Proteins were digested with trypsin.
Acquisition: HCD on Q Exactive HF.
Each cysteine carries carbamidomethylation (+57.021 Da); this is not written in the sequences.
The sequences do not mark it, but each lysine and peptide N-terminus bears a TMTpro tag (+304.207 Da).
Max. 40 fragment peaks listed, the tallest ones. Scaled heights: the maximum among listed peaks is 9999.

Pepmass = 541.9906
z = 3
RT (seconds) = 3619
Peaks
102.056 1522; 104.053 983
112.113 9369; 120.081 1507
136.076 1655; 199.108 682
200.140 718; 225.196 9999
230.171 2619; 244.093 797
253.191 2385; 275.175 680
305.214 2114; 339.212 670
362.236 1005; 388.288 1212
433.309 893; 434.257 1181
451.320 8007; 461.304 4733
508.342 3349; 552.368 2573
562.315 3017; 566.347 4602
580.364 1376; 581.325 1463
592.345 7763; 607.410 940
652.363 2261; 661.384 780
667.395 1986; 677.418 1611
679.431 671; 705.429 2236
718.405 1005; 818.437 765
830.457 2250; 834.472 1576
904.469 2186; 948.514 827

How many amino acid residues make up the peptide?
Length: 11 residues.

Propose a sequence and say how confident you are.
AADVGADLVGK
Probability correct: 99%

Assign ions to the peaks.
244.093 -> int(GAD) | 305.214 -> tag ion | 433.309 -> y1-H2O | 451.320 -> y1 | 508.342 -> y2 | 562.315 -> b3 | 607.410 -> y3 | 661.384 -> b4 | 718.405 -> b5 | 904.469 -> b7

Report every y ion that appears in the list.
y1, y2 and y3.

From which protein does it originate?
Pyrophosphate-energized vacuolar membrane proton pump 1 (AVP1, P31414), residues 255 to 265.

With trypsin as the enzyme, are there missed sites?
None present.